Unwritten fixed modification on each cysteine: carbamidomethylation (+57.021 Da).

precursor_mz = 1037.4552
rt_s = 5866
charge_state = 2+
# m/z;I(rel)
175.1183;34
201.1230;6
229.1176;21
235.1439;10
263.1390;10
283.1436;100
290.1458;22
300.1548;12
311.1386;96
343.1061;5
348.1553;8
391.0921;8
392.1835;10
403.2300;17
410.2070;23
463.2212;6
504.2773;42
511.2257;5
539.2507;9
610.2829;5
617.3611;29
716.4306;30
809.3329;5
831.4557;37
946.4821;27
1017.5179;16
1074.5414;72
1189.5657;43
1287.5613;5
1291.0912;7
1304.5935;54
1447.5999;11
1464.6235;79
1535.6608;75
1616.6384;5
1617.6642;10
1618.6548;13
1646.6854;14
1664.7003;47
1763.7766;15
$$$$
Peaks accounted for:
y1: 175.1183
internal-VE-28: 201.1230
internal-VE: 229.1176
internal-YV-28: 235.1439
internal-YV: 263.1390
a2: 283.1436
y2: 290.1458
internal-VEA: 300.1548
b2: 311.1386
internal-CDD: 391.0921
internal-YVE: 392.1835
y3: 403.2300
b3: 410.2070
internal-YVEA: 463.2212
y4: 504.2773
b4: 539.2507
b5: 610.2829
y5: 617.3611
y6: 716.4306
y7: 831.4557
y8: 946.4821
y9: 1017.5179
y10: 1074.5414
y11: 1189.5657
y12-17: 1287.5613
y12: 1304.5935
y13-17: 1447.5999
y13: 1464.6235
y14: 1535.6608
y15-18: 1646.6854
y15: 1664.7003
y16: 1763.7766
Potential peptides:
- FYVEACDDGADDVLTIDR | 0.99
Modifications: only the fixed ones | Formula: C88H132N22O34S | Calculated monoisotopic mass: 2072.8997 Da | Error: -1.9 ppm | Bond coverage: 16 of 17 | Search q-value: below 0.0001 | Protein: Phosphatidylinositol-3-phosphatase SAC1 (SACM1L, Q9NTJ5) | Location: 18-35 | Protein's organism: Homo sapiens | Stretches of unproven order: F1-Y2

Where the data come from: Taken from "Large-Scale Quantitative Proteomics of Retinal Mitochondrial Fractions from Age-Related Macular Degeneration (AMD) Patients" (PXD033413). The sample was sourced from Homo sapiens. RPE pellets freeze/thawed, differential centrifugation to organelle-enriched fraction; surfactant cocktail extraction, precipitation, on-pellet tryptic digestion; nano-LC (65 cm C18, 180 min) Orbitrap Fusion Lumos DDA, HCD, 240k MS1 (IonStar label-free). Conditions of this sample: material: retinal pigment epithelium, organelle-enriched fraction; clinical group: no AMD (Minnesota Grading System stage 1). Proteins were cut into peptides with trypsin. The mass spectrometer was Orbitrap Fusion Lumos.